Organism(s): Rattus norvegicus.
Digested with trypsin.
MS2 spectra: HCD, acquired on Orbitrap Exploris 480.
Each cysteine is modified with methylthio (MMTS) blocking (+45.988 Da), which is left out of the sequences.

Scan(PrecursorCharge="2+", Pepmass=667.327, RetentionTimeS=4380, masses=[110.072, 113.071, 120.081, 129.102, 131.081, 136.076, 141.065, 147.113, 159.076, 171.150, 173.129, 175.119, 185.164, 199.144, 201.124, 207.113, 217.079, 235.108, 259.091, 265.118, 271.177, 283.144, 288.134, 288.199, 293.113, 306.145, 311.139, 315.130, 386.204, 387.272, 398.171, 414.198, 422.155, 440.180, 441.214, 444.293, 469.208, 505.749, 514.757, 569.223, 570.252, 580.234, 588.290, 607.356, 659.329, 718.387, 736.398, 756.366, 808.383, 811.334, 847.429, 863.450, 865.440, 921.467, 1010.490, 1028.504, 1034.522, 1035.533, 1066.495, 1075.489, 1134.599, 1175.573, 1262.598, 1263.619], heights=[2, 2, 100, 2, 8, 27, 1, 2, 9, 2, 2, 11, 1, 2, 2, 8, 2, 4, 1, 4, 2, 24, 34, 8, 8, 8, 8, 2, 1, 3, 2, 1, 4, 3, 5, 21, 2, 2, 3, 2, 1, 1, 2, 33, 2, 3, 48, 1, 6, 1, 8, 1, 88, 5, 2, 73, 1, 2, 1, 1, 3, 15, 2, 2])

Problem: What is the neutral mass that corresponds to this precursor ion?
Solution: Multiplying (m/z − 1.00728) by 2 gives a neutral mass of 1332.639 Da.

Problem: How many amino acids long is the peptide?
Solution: 11 amino acid residues.

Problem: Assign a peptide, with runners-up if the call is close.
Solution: ASFYEEYGVIR, very high

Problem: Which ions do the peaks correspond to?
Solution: 175.119 -> y1+ | 387.272 -> y3+ | 444.293 -> y4+ | 607.356 -> y5+ | 736.398 -> y6+ | 865.440 -> y7+ | 1028.504 -> y8+ | 514.757 -> y8++ | 1175.573 -> y9+ | 588.290 -> y9++ | 1262.598 -> y10+ | 159.076 -> b2+ | 306.145 -> b3+ | 469.208 -> b4+ | 271.177 -> y2-NH3+ | 718.387 -> y6-H2O+ | 847.429 -> y7-H2O+ | 1010.490 -> y8-H2O+ | 505.749 -> y8-H2O++ | 141.065 -> b2-H2O+ | 288.134 -> b3-H2O+ | 580.234 -> b5-H2O+ | 131.081 -> a2+ | 441.214 -> a4+ | 207.113 -> int(SF-CO) | 235.108 -> int(SF) | 259.091 -> int(EE) | 265.118 -> int(YE-CO) | 283.144 -> int(FY-CO) | 293.113 -> int(YE) | 311.139 -> int(FY) | 398.171 -> int(SFY) | 422.155 -> int(YEE) | 440.180 -> int(FYE) | 569.223 -> int(FYEE) | 120.081 -> immonium F | 136.076 -> immonium Y

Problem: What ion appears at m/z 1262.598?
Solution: The ion y10+ accounts for m/z 1262.598: the last 10 residues (SFYEEYGVIR), charge 1+.

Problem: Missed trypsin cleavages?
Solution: None were missed.

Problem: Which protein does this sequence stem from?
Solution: GDH/6PGL endoplasmic bifunctional protein (H6pd, A6IUC4), residues 256 to 266.